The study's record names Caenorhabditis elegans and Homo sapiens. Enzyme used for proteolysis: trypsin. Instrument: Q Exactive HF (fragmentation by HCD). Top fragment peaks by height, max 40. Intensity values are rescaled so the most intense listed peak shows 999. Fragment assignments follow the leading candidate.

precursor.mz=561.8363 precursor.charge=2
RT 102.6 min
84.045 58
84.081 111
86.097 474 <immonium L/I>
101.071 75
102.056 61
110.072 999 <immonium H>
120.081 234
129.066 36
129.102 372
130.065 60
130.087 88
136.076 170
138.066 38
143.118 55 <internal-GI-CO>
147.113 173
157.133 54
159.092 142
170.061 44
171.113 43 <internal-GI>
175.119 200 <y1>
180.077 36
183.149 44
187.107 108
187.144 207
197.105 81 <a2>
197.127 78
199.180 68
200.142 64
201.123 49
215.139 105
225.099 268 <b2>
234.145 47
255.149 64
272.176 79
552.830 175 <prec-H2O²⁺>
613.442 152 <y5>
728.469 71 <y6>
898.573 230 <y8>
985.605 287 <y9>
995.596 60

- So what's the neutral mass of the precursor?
  The expression (m/z − 1.00728) × 2 evaluates to 1121.658 Da.

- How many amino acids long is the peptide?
  It contains 10 residues.

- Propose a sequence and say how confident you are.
    HSGIDIVLIR (0.99)

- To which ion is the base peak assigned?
  Assignment for m/z 110.072: immonium H, i.e. the immonium ion of histidine.

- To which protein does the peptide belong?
  Isocitrate dehydrogenase [NAD] subunit, mitochondrial (idhg-2, Q95YD8, Caenorhabditis elegans), residues 138 to 147.

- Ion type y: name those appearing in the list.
  y1, y5, y6, y8 and y9.

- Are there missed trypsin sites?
  There are none.